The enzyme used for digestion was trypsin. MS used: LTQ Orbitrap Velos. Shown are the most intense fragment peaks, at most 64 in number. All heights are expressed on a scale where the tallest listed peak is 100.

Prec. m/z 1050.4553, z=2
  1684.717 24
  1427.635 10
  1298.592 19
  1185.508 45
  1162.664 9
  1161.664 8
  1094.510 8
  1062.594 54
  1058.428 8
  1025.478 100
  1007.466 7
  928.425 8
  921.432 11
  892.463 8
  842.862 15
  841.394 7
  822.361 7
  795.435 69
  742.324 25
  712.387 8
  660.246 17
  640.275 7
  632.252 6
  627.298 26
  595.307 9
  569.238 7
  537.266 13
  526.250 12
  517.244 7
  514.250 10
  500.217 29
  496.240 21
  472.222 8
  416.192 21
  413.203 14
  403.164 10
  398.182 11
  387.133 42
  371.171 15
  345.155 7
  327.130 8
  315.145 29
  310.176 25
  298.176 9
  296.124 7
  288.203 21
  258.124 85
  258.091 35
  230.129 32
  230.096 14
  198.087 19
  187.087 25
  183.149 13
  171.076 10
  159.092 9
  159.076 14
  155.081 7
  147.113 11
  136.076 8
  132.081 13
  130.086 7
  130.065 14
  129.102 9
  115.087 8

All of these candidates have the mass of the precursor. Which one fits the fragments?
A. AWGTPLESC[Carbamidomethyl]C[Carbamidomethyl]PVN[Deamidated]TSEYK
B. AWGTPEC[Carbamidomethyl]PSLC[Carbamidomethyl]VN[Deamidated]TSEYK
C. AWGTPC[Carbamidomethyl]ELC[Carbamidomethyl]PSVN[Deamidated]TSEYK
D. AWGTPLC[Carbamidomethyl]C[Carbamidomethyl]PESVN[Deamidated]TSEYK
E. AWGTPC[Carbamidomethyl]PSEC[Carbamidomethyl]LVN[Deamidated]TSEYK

Result: C, AWGTPC[Carbamidomethyl]ELC[Carbamidomethyl]PSVN[Deamidated]TSEYK. b and y ions matched in the spectrum: 11 for A, 12 for B, 16 for C, 12 for D and 12 for E.

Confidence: very high, 99%
Fragment annotation: y1-18 (129.102) | y1-17 (130.086) | imm Y (136.076) | y1 (147.113) | int(GT) (159.076) | imm W (159.092) | int(PC[Carbamidomethyl]-28) (230.096) | a2 (230.129) | int(PC[Carbamidomethyl]) (258.091) | b2 (258.124) | y2 (310.176) | b3 (315.145) | int(WGT) (345.155) | int(PC[Carbamidomethyl]E) (387.133) | b4-18 (398.182) | int(C[Carbamidomethyl]EL) (403.164) | b4 (416.192) | int(PC[Carbamidomethyl]EL) (500.217) | y4 (526.250) | y5 (627.298) | int(PC[Carbamidomethyl]ELC[Carbamidomethyl]) (660.246) | y6 (742.324) | y7 (841.394) | y14(2+) (842.862) | y8 (928.425) | y9-18 (1007.466) | y9 (1025.478) | y10 (1185.508) | y11 (1298.592) | y12 (1427.635) | y14 (1684.717)